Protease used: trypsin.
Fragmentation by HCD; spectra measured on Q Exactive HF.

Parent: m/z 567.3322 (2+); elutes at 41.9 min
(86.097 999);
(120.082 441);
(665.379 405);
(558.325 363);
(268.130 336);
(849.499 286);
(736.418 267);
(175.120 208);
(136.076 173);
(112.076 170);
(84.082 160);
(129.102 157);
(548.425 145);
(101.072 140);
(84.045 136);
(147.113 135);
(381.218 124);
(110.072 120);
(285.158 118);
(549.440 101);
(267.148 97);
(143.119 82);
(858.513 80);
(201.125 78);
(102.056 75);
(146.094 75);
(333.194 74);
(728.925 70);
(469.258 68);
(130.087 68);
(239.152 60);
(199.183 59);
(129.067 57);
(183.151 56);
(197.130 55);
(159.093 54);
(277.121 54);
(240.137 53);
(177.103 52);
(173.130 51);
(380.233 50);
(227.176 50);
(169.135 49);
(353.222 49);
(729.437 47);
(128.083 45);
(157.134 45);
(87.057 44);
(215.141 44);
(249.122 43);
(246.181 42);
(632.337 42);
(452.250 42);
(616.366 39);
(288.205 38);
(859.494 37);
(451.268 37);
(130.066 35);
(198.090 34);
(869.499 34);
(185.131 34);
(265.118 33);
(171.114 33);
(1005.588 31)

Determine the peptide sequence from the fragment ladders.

For the precursor at m/z 567.3322 in charge state 2+, the neutral mass is 1132.650 Da.

y series, C-terminal residue first, counted from water plus a proton (19.018):
y1 175.120: +156.102 = R
y3 469.258: +294.138 = a gap consistent with F + F
y5 665.379: +196.121 = a gap that could be P + V
y6 736.418: +71.039 = A
y7 849.499: +113.081 = L/I
y 1005.588: +156.089 = a gap that could be R, or G + V
From: last y ion; to: whole peptide (MH+); difference: 128.07 = Q

These steps get as far as Q<156.089>LA<196.121><294.138>R, leaving the gaps open. L is written for L/I.

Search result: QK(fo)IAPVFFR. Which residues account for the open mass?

156.089 Da is K(fo), whose residues add up to 156.090.
196.121 Da is PV, whose residues add up to 196.121.
294.138 Da is FF, whose residues add up to 294.137.
The whole peptide comes to 1132.639 Da, against 1132.650 measured.

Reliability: probable, 90%
Fragment assignments: 84.045 is imm(Q-17), 86.097 is imm(L/I), 101.072 is a1, 120.082 is imm(F), 157.134 is internal IA-28, 169.135 is internal PV-28, 175.120 is y1, 185.131 is internal IA, 197.130 is internal PV, 267.148 is b2-18, 268.130 is b2-17, 285.158 is b2, 333.194 is y5^2, 380.233 is b3-18, 381.218 is b3-17, 451.268 is b4-18, 452.250 is b4-17, 469.258 is y3, 558.325 is parent-18^2, 665.379 is y5, 736.418 is y6, 849.499 is y7, 1005.588 is y8